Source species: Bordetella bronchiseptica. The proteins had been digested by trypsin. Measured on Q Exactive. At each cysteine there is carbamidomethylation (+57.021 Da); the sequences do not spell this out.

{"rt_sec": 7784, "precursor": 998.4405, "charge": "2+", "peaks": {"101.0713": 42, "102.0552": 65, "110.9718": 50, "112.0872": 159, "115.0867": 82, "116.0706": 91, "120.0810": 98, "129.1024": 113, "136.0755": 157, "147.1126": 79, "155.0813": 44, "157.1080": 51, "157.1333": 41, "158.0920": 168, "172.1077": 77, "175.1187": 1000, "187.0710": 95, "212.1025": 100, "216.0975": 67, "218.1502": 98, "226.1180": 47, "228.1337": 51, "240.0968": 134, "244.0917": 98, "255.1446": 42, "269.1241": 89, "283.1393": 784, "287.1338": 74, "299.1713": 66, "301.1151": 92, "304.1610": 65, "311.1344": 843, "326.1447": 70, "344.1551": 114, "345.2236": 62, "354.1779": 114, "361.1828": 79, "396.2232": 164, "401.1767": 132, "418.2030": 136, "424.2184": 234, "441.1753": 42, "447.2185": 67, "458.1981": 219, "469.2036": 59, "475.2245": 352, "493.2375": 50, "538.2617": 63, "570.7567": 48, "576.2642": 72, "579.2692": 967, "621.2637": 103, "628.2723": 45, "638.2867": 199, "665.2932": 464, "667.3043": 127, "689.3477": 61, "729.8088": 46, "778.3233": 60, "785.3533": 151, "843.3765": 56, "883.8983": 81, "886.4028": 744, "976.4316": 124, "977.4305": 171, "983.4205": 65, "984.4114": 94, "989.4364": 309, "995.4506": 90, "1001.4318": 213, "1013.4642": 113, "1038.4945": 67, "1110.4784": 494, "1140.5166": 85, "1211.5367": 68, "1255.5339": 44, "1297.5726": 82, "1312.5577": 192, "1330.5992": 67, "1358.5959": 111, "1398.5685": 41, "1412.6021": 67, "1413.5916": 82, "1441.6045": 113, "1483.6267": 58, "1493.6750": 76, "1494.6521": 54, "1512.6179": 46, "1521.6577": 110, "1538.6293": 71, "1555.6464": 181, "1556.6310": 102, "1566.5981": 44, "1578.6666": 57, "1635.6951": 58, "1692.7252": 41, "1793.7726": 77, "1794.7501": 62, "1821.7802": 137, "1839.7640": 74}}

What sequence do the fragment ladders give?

The 2+ precursor ion, m/z 998.4405, has neutral mass 1994.866 Da.

Series: y; read from: C-terminus; start: water plus a proton (19.018):
y1 175.1187: +156.1009 = R
y2 304.1610: +129.0423 = E
y3 361.1828: +57.0218 = G
y4 418.2030: +57.0202 = G
y5 475.2245: +57.0215 = G
y6 638.2867: +163.0622 = Y
y7 785.3533: +147.0666 = F
y8 886.4028: +101.0495 = T
y9 1001.4318: +115.0290 = D
From the last y ion to the intact peptide (MH+): 994.44 = residues not identified by this step

b series (read from the N-terminus; start 1.007, a proton):
b? 240.0968: +239.0895 = residues not identified by this step
b? 311.1344: +71.0376 = A
b? 424.2184: +113.0840 = L/I
b? 538.2617: +114.0433 = N
b? 667.3043: +129.0426 = E
b? 995.4506: +328.1463 = residues not identified by this step
b? 1110.4784: +115.0278 = D
b? 1211.5367: +101.0583 = T
b? 1358.5959: +147.0592 = F
b? 1521.6577: +163.0618 = Y
b? 1578.6666: +57.0089 = G
b? 1635.6951: +57.0285 = G
b? 1692.7252: +57.0301 = G
b? 1821.7802: +129.0550 = E
Subtracting water and the last b ion from MH+: 156.08 = R

Sequence with mass gaps: {239.0895}ALNE{328.1463}DTFYGGGER. L = Leu or Ile.

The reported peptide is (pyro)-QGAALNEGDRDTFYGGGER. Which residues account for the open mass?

239.0895 Da is (pyro)-QGA, whose residues add up to 239.091.
328.1463 Da is GDR, whose residues add up to 328.150.
The whole peptide comes to 1994.872 Da, against 1994.866 measured.

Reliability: 99%
Assignments: 101.0713 is Imm-Q | 102.0552 is Imm-E | 112.0872 is Imm-R-NH3 | 120.0810 is Imm-F | 136.0755 is Imm-Y | 157.1080 is y1-H2O | 158.0920 is y1-NH3 | 175.1187 is y1 | 187.0710 is int EG | 212.1025 is a3 | 216.0975 is int NE-CO | 228.1337 is int LN | 240.0968 is b3 | 244.0917 is int NE | 283.1393 is a4 | 287.1338 is y2-NH3 | 299.1713 is int ALN | 301.1151 is int NEG | 304.1610 is y2 | 311.1344 is b4 | 344.1551 is y3-NH3 | 361.1828 is y3 | 396.2232 is a5 | 401.1767 is y4-NH3 | 418.2030 is y4 | 424.2184 is b5 | 458.1981 is y5-NH3 | 469.2036 is int TFYG | 475.2245 is y5 | 538.2617 is b6 | 570.7567 is y10-NH3²⁺ | 579.2692 is y10²⁺ | 621.2637 is y6-NH3 | 628.2723 is y11-NH3²⁺ | 638.2867 is y6 | 665.2932 is y12²⁺ | 667.3043 is b7 | 729.8088 is y13²⁺ | 778.3233 is y14-NH3²⁺ | 785.3533 is y7 | 843.3765 is y15²⁺ | 886.4028 is y8 | 983.4205 is y9-H2O | 984.4114 is y9-NH3 | 989.4364 is parent-H2O²⁺ | 995.4506 is b10 | 1001.4318 is y9 | 1110.4784 is b11 | 1211.5367 is b12 | 1255.5339 is y11-NH3 | 1312.5577 is y12-NH3 | 1330.5992 is a13 | 1358.5959 is b13 | 1441.6045 is y13-NH3 | 1521.6577 is b14 | 1555.6464 is y14-NH3 | 1578.6666 is b15 | 1635.6951 is b16 | 1692.7252 is b17 | 1793.7726 is a18 | 1821.7802 is b18